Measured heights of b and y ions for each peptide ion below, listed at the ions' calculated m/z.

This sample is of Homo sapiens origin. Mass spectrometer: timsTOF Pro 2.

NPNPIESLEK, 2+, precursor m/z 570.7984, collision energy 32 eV
    276.16, 223 y2
    389.24, 237 y3
    476.27, 188 y4
    605.31, 297 y5
    665.33, 174 b6
    718.40, 229 y6
    752.36, 151 b7
    815.45, 999 y7
    929.49, 305 y8
    994.48, 175 b9
    1026.55, 89 y9

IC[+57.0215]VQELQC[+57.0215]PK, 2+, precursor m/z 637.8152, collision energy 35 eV
    274.12, 650 b2
    404.20, 448 y3
    532.25, 680 y4
    630.29, 276 b5
    645.34, 913 y5
    774.38, 848 y6
    902.44, 999 y7
    1001.51, 474 y8

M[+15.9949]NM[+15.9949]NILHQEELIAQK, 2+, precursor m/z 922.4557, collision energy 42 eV
    262.09, 836 b2
    346.21, 999 y3
    459.29, 618 y4
    636.25, 818 b5
    749.33, 630 b6
    886.39, 715 b7
    958.52, 648 y8
    1095.58, 436 y9
    1208.66, 133 y10
    1435.79, 157 y12

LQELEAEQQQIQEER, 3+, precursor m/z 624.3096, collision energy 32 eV
    242.15, 437 b2
    304.16, 593 y2
    371.19, 898 b3
    433.20, 599 y3
    465.74, 409 y7++
    484.28, 489 b4
    529.76, 620 y8++
    561.26, 919 y4
    613.32, 709 b5
    629.80, 263 y10++
    674.35, 999 y5
    684.36, 474 b6
    802.41, 370 y6
    813.40, 348 b7
    930.46, 397 y7
    941.46, 354 b8
    1058.52, 434 y8
    1197.57, 244 b10

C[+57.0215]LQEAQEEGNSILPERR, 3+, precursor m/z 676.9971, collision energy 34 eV
    274.12, 793 b2
    331.22, 886 y2
    402.18, 700 b3
    435.76, 999 y7++
    521.29, 749 y9++
    531.22, 543 b4
    557.32, 490 y4
    585.81, 984 y10++
    650.34, 132 y11++
    714.37, 598 y12++
    730.32, 666 b6
    749.88, 754 y13++
    783.48, 563 y6
    814.41, 524 y14++
    870.52, 397 y7
    878.43, 823 y15++
    934.98, 485 y16++

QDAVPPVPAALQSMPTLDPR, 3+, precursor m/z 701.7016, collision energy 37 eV
    244.09, 571 b2
    272.17, 999 y2
    315.13, 587 b3
    349.70, 942 y6++
    387.20, 799 y3
    414.20, 701 b4
    511.25, 501 b5
    601.33, 546 y5
    608.30, 436 b6
    698.38, 701 y6
    698.87, 824 y13++
    707.37, 864 b7
    829.42, 379 y7
    845.45, 546 y16++
    916.46, 371 y8
    946.50, 555 b10
    1044.51, 318 y9
    1157.60, 440 y10
    1228.64, 339 y11

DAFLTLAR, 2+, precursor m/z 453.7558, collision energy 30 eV
    246.16, 171 y2
    334.14, 188 b3
    359.24, 128 y3
    447.22, 57 b4
    460.29, 897 y4
    573.37, 999 y5
    720.44, 431 y6
    791.48, 100 y7

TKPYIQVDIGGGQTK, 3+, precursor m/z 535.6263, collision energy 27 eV
    376.22, 166 y3
    473.26, 364 b8++
    490.26, 208 y5
    490.27, 105 b4
    547.28, 999 y6
    558.31, 120 b10++
    603.35, 144 b5
    660.37, 139 y7
    688.36, 157 y13++
    731.41, 152 b6
    775.39, 159 y8
    830.48, 173 b7
    874.46, 123 y9
    945.50, 379 b8
    1002.52, 117 y10
    1115.61, 169 y11
    1115.61, 68 b10

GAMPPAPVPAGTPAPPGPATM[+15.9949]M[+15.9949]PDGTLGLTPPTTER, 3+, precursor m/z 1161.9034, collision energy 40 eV
    304.16, 78 y2
    357.16, 106 b4
    405.21, 233 y3
    525.25, 181 b6
    603.31, 101 y5
    622.30, 85 b7
    700.36, 999 y6
    721.37, 302 b8
    727.88, 8 y14++
    801.40, 114 y15++
    801.41, 218 y7
    818.42, 115 b9
    874.91, 124 y16++
    889.46, 70 b10
    914.49, 117 y8
    925.44, 114 y17++
    946.48, 85 b11
    971.52, 134 y9
    1009.48, 101 y19++
    1037.99, 142 y20++
    1047.53, 144 b12
    1084.60, 69 y10
    1086.52, 123 y21++
    1135.05, 99 y22++
    1144.58, 52 b13
    1215.62, 83 b14
    1219.09, 114 y24++
    1242.67, 66 y12
    1269.61, 76 y25++
    1298.13, 101 y26++
    1312.67, 73 b15
    1382.17, 132 y28++
    1454.75, 91 y14
    1634.84, 50 b19

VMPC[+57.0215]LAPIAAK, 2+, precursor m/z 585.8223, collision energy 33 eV
    218.15, 414 y2
    231.12, 434 b2
    289.19, 516 y3
    499.32, 749 y5
    570.36, 999 y6
    672.32, 388 b6
    683.45, 559 y7
    843.48, 237 y8
    940.53, 851 y9

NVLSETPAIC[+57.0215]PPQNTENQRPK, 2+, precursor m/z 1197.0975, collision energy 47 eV
    400.27, 610 y3
    543.28, 999 b5
    812.41, 603 b8
    925.50, 523 b9
    1308.67, 342 y11
    1468.70, 704 y12

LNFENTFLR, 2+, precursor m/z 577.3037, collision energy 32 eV
    228.13, 490 b2
    375.20, 455 b3
    435.27, 540 y3
    504.25, 435 b4
    536.32, 97 y4
    650.36, 812 y5
    779.40, 999 y6
    926.47, 875 y7
    1040.52, 459 y8

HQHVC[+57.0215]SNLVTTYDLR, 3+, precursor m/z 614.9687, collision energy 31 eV
    288.20, 144 y2
    331.65, 229 b5++
    375.16, 236 b6++
    384.70, 261 y6++
    403.18, 250 b3
    403.23, 282 y3
    432.18, 418 b7++
    488.72, 252 b8++
    502.25, 165 b4
    538.26, 200 b9++
    566.29, 211 y4
    588.78, 334 b10++
    662.28, 133 b5
    667.34, 215 y5
    749.31, 128 b6
    768.39, 999 y6
    778.35, 97 b13++
    789.39, 149 y13++
    863.36, 104 b7
    867.46, 179 y7
    976.44, 468 b8
    980.54, 121 y8
    1075.51, 116 b9
    1181.62, 25 y10